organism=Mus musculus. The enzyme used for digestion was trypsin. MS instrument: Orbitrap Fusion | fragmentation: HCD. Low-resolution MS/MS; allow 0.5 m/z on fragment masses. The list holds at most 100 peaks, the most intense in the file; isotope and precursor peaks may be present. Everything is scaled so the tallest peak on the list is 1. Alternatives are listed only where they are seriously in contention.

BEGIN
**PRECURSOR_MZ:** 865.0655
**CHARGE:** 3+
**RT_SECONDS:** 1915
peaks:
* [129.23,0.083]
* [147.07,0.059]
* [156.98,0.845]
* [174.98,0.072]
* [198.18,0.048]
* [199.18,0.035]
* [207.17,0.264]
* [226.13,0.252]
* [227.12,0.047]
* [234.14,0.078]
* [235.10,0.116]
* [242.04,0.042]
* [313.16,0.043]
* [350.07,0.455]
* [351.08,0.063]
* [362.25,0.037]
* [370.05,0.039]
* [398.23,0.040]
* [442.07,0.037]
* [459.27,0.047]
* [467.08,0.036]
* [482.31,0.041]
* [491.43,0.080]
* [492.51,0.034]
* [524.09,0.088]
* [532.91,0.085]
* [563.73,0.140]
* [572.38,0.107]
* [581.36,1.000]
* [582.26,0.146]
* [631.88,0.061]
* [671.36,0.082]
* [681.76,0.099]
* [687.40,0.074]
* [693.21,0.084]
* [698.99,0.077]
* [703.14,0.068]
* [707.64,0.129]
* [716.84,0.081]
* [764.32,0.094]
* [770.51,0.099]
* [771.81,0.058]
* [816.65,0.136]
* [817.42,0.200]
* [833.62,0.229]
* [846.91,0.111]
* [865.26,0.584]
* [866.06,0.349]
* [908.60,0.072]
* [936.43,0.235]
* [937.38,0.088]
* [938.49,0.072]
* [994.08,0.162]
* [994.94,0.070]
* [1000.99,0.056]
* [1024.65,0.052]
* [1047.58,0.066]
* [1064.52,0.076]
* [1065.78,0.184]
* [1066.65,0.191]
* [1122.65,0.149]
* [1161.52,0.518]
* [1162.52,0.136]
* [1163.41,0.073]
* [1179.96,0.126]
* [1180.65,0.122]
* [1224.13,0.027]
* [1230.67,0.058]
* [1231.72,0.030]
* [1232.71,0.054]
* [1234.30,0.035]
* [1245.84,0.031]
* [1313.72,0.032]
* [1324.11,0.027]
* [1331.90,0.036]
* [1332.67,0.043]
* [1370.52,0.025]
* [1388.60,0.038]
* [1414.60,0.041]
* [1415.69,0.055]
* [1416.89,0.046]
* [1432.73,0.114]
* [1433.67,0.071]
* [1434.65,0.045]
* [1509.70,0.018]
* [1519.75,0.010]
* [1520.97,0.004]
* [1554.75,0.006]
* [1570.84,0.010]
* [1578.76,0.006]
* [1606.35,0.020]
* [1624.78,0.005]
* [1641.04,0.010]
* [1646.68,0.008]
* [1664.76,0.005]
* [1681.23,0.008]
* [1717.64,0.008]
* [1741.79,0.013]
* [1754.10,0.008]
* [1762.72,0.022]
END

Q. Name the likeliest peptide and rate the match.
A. {"SFDLGSPKPGDETTPQGDSADEKSK": "99%"}

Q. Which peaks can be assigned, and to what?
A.
y1 147.07
y2 234.14
y3 362.25
y4 491.43
y7 764.32
y9 936.43
y10 1064.52
y10^2+ 532.91
y11 1161.52
y11^2+ 581.36
y12^2+ 631.88
y16 1664.76
y19^2+ 994.08
y21^2+ 1065.78
y22^2+ 1122.65
y23^2+ 1179.96
b2 235.10
b3 350.07
b12 1230.67
b14 1432.73
b14^2+ 716.84
b23^2+ 1180.65
b24^2+ 1224.13
b24^3+ 816.65
b14-H2O 1414.60
b14-NH3 1415.69
a2 207.17
b3 iso1 351.08
y4 iso1 492.51
y9 iso1 937.38
y11 iso1 1162.52
b12 iso1 1231.72
b14-NH3 iso1 1416.89
b14 iso1 1433.67

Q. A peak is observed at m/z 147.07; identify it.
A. For m/z 147.07, the assignment is y1: the last residue (K), charge 1+.

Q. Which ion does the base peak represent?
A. That peak, m/z 581.36, is y11^2+: the last 11 residues (PQGDSADEKSK), charge 2+.